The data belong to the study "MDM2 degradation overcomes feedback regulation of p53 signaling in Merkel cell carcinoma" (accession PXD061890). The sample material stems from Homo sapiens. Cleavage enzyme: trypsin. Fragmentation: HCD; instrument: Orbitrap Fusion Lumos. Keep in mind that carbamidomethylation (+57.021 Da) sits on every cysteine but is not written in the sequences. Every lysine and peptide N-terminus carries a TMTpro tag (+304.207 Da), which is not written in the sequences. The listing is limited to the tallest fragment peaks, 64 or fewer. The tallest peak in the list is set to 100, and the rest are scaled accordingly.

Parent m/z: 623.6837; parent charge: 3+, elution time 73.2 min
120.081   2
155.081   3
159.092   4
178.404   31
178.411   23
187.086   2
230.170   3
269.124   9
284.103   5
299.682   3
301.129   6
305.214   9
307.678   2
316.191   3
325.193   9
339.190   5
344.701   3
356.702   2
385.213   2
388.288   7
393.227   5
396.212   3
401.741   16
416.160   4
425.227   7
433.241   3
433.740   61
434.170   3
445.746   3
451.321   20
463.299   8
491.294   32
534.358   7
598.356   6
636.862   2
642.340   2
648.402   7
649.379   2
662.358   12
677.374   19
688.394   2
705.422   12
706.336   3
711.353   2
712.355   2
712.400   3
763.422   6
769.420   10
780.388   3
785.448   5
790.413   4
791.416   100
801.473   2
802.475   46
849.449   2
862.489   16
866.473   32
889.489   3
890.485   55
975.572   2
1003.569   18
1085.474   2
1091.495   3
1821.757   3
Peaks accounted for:
791.416 → b3
433.740 → y5²⁺
890.485 → b4
802.475 → y5-CH4SO
866.473 → y5
491.294 → b1
451.321 → y1
677.374 → b2
1003.569 → b5
401.741 → y5-CH4SO²⁺
862.489 → a4
705.422 → y4-CH4SO
769.420 → y4
305.214 → tag ion
269.124 → int. PGN
463.299 → a1
648.402 → y3-CH4SO
534.358 → y2-CH4SO
425.227 → y5-NH3²⁺
598.356 → y2
301.129 → int. WN
763.422 → a3
416.160 → int. PGNM(+15.99)
159.092 → immonium W
155.081 → int. PG
712.400 → y3
299.682 → y2²⁺
649.379 → a2
849.449 → y5-NH3
975.572 → a5
356.702 → y3²⁺
385.213 → y4²⁺
First choice: WWNVLPGNM(+15.99)K (0.99)
Theoretical neutral mass: 1868.0264 Da; Explained intensity: 77%; Bond coverage: 9 of 9; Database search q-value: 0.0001; Neutral mass: 1868.029 Da; Residues whose order the peaks leave open: none